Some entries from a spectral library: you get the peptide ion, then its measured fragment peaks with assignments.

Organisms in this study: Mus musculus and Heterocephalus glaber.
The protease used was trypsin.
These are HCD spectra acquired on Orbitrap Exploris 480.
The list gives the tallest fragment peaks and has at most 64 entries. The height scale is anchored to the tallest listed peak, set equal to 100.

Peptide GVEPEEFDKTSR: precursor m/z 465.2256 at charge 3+
112.087 6 imm R-NH3
129.102 100 a2
157.097 16 b2
175.119 16 y1
181.098 7
199.108 13
201.123 13
209.092 9
223.136 20
227.104 10
227.931 13
227.963 7
229.119 7
252.152 5
253.166 6
262.152 4 y2
323.173 11
338.134 5 int EPE-H2O
341.704 5
356.148 6 int EPE
363.199 9 y3
370.181 5 y9+++
387.698 11
399.236 6
432.714 8 y7-H2O++
444.239 50
445.249 5
460.747 4
461.000 4
485.768 10
486.267 18
488.234 5
491.296 17 y4
497.235 10 y8-H2O++
501.753 87
503.299 17
504.296 4
506.242 7 y8++
554.769 29 y9++
557.283 18
557.793 4
565.801 42
576.299 5
576.634 6
586.329 15
597.297 4
606.320 15 y5
610.285 18 b11++
614.326 41
622.340 11
628.315 12
682.388 5
699.417 31
710.386 5
727.412 13
744.433 4
753.393 20 y6
757.360 10
815.412 5
846.400 5
882.429 21 y7
985.468 5
1011.488 13 y8
1012.478 6
Posterior probability: 99%

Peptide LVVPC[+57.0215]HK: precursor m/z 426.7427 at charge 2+
110.071 13 imm H
129.103 8 y1-H2O
143.826 3
147.113 7 y1
156.077 4
175.119 4
185.165 74 a2
213.160 61 b2
227.935 28
227.967 7
258.091 4 int PC[+57.0215]
260.196 5
266.161 13 y2-H2O
271.131 5 y4++
284.172 38 y2
298.098 6 int C[+57.0215]H
298.229 3
320.666 4 y5++
395.150 12 int PC[+57.0215]H
413.159 9
432.234 6
444.203 17 y3
450.247 5
494.215 7 int VPC[+57.0215]H
512.232 6
523.245 5 y4-H2O
541.256 100 y4
565.314 6
595.318 22
622.312 9
640.324 60 y5
739.392 7 y6
842.036 4
Posterior probability: 99%

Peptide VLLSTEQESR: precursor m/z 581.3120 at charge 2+
117.067 6
129.103 8
145.060 10
169.134 16
171.077 6
185.165 49 a2
189.087 7
196.072 20
197.130 9
199.072 12
201.124 6
213.161 35 b2
214.083 19
217.082 14
218.150 15
219.150 4
227.937 57
227.967 8
232.092 4
262.154 8 y2
290.454 4
315.130 6
325.114 9
333.180 9
343.123 9
355.199 7
375.307 6
387.190 12
401.231 15
401.733 20
477.615 4
503.282 12
504.286 14
519.248 7 y4
583.307 12
584.313 12
604.330 26
605.335 34
648.292 6 y5
649.301 11
655.353 7
704.403 9
705.407 15
749.345 10 y6
750.340 18
784.437 8
800.454 23
801.462 60
802.460 100
836.373 36 y7
837.378 66
839.400 5
931.493 5
932.454 5
949.462 24 y8
950.463 88
1018.538 9
1063.543 9
Posterior probability: 99%

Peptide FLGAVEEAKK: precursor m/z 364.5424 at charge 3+
120.069 1
120.081 100 imm F
129.066 7 int GA
129.102 19 y1-H2O
129.114 1
130.087 4 y1-NH3
143.118 7 int LG-CO
147.113 5 y1
171.113 9 int LG
183.113 3
200.139 9 int AK
201.124 3 int VE-CO
218.152 1
227.932 6
227.963 3
228.135 4 int GAV
229.118 6 int VE
229.143 1 y4-H2O++
233.165 37 a2
233.195 2
242.150 4 int LGA
249.160 2
257.197 2 y2-H2O
259.093 3 int EE
261.160 5 b2
275.208 7 y2
311.174 1 int EAK-H2O
313.221 2
318.183 4 b3
329.182 2 int EAK
330.130 2 int EEA
346.245 11 y3
352.204 11 y6++
357.174 1 int GAVE
358.164 3 int VEE
361.226 2 a4
387.722 3 y7++
389.218 3 b4
398.714 1
416.233 8 y8++
429.198 2 int AVEE
440.218 2
457.280 7 y4-H2O
472.777 2 y9++
475.288 17 y4
557.270 1
568.307 2
575.305 1
586.321 11 y5-H2O
604.331 42 y5
703.398 26 y6
705.398 1
774.432 5 y7
831.459 15 y8
908.911 1
Posterior probability: 99%